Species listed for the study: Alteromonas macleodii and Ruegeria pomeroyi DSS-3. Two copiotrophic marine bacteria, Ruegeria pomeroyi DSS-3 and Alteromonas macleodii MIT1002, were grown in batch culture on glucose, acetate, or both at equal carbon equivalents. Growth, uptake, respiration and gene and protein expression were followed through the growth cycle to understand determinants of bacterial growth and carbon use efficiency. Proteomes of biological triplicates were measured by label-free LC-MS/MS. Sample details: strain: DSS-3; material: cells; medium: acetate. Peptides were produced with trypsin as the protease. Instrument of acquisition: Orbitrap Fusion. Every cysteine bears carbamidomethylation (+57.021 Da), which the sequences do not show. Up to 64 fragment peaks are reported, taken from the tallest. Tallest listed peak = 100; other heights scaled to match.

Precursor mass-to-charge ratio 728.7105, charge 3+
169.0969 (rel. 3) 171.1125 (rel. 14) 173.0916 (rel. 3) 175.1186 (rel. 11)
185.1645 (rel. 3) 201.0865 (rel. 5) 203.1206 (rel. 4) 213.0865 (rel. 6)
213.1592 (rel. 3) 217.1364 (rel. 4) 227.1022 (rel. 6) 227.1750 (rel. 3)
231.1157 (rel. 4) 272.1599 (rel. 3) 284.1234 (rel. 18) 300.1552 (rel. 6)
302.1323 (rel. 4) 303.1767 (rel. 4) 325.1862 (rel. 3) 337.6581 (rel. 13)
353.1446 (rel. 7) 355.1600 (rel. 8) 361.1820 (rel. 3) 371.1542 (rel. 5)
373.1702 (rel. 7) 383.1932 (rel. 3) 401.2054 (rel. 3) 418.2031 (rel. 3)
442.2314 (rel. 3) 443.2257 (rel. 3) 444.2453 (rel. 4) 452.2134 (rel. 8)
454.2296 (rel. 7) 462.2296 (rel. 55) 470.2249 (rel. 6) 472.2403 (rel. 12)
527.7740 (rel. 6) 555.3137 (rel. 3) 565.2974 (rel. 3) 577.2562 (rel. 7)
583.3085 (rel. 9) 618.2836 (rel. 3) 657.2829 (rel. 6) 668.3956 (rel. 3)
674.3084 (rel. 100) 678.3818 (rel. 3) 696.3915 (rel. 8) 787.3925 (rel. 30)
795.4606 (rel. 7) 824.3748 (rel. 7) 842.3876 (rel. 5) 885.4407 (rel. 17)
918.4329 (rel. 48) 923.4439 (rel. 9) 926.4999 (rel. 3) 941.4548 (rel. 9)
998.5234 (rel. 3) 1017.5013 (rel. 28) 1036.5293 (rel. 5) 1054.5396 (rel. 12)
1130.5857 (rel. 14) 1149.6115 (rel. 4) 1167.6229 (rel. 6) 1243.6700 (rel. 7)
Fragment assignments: int. AP 169.0969 | b2 171.1125 | int. TA 173.0916 | y1 175.1186 | int. VL-CO 185.1645 | int. AE 201.0865 | int. VM-CO 203.1206 | int. PD 213.0865 | int. VL 213.1592 | int. PE 227.1022 | int. LL 227.1750 | int. VM 231.1157 | a3 272.1599 | int. PEG 284.1234 | b3 300.1552 | int. AET 302.1323 | y6++ 337.6581 | int. APEG 355.1600 | y3 361.1820 | int. PEGS 371.1542 | int. AETA 373.1702 | b4-H2O 383.1932 | b4 401.2054 | a5 444.2453 | b5-H2O 454.2296 | y4 462.2296 | int. PEGSV 470.2249 | b5 472.2403 | y5 577.2562 | int. PEGSVL 583.3085 | y6-NH3 657.2829 | y6 674.3084 | y7 787.3925 | b9-H2O 824.3748 | b9 842.3876 | y8 918.4329 | b10-H2O 923.4439 | b10 941.4548 | y9 1017.5013 | b11-H2O 1036.5293 | b11 1054.5396 | y10 1130.5857 | b12-H2O 1149.6115 | b12 1167.6229 | y11 1243.6700
Top candidate: VAETAPEGSVLLVMLPDTGER
Confidence in the match: very high, 99%
Theoretical neutral mass: 2183.1144 Da
Matched intensity: 85%
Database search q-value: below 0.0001
Taxon: Ruegeria pomeroyi
Precursor neutral mass: 2183.110 Da
Order not shown by the fragments: V1-A2, P6-S9, G19-E20
Likely interfering peptide: QVTPAQVQFALLPAVAEDAGR [z=3] - y3 303.1767 | y4 418.2031 | y6 618.2836 | y9 885.4407 | y10 998.5234